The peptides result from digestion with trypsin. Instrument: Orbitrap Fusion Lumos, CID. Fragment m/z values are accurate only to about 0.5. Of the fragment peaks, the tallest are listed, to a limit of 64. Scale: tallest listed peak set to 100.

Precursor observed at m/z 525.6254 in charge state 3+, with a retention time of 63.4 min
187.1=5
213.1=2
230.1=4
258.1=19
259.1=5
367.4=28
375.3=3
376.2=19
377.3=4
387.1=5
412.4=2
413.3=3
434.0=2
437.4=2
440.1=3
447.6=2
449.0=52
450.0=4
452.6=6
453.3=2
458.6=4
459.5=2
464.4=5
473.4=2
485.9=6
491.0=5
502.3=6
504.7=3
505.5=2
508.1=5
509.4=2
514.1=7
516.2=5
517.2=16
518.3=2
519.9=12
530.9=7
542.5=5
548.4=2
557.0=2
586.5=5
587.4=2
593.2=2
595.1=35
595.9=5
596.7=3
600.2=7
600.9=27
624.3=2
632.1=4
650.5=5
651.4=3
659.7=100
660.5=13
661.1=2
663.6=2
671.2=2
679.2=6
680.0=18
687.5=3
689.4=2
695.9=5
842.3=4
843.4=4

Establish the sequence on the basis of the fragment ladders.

Converting the precursor at m/z 525.6254 (3+) to neutral mass gives 1573.854 Da.

b ladder as read from the N-terminus, with a proton (1.007) as the base:
b2 258.1: +257.1 = a mass that would fit A + W, or C(+57.02) + P, or E + Q, or R + T
b3 387.1: +129.0 = E
b4 516.2: +129.1 = E
b5 679.2: +163.0 = Y
b6 842.3: +163.1 = Y
The whole peptide (MH+ - H2O) lies 714.6 above the last b ion, matching tentatively K(+229.16) + K(+229.16)

Partial sequence: [257.1]EEYY[714.6].

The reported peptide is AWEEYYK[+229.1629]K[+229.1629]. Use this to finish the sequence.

257.1 = AW (calculated 257.116)
714.6 = K[+229.1629]K[+229.1629] (calculated 714.516)
The peptide's calculated mass is 1573.855 Da.

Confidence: near certain, 99%
Marked peaks: 659.7 = y(6) 2+; 449.0 = y(3) 2+; 595.1 = y(5) 2+; 367.4 = y(2) 2+; 376.2 = y(1); 258.1 = b(2); 519.9 = p-H2O 3+; 679.2 = b(5); 387.1 = b(3); 516.2 = b(4); 377.3 = y(1) 13C; 230.1 = a(2); 842.3 = b(6)